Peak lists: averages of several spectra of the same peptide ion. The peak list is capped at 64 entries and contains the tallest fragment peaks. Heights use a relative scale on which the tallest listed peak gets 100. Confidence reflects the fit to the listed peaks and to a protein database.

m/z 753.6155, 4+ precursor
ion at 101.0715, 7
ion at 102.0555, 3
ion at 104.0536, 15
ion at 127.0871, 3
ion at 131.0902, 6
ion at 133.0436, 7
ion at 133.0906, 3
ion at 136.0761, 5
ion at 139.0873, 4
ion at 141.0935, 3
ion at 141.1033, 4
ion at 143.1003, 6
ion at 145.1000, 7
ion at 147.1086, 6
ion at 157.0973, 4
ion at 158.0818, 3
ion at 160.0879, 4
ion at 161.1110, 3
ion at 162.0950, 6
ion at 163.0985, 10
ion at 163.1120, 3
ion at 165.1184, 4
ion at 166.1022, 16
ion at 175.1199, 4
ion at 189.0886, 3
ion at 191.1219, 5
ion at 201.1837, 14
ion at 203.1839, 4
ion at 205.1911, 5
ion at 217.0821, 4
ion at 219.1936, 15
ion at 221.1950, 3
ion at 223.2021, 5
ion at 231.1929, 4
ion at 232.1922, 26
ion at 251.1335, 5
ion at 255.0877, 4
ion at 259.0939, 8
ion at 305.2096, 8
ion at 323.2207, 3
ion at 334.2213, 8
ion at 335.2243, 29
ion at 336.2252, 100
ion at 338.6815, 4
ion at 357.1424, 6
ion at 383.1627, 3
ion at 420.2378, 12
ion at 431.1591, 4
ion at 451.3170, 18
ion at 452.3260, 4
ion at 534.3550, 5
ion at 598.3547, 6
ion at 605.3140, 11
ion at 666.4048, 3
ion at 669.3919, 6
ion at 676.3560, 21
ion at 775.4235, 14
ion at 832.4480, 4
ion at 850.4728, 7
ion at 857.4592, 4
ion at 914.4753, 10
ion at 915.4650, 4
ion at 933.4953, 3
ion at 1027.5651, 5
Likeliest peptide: [+304.2054]-N[+0.9840]GQAVGTN[+0.9840]TIGSSEAC[+57.0215]MLGGMAM[+15.9949]K[+304.2054], probability 0.98
Cleavages seen: 12 of 23
What each peak is: 451.32 [y_1], 598.35 [y_2], 669.39 [y_3], 857.46 [y_5], 914.48 [y_6], 1027.57 [y_7], 420.24 [b_1], 605.31 [b_3], 676.36 [b_4], 775.42 [b_5], 832.45 [b_6], 933.50 [b_7], 534.36 [y_2-CH4SO], 850.47 [y_6-CH4SO], 101.07 [immonium Q], 102.06 [immonium E], 104.05 [immonium M], 133.04 [immonium C(cam)], 305.21 [cleaved tag], 452.33 [y_1 M+1], 915.47 [y_6 M+1]

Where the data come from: The biological material was derived from Escherichia coli. Fragmentation was done with HCD.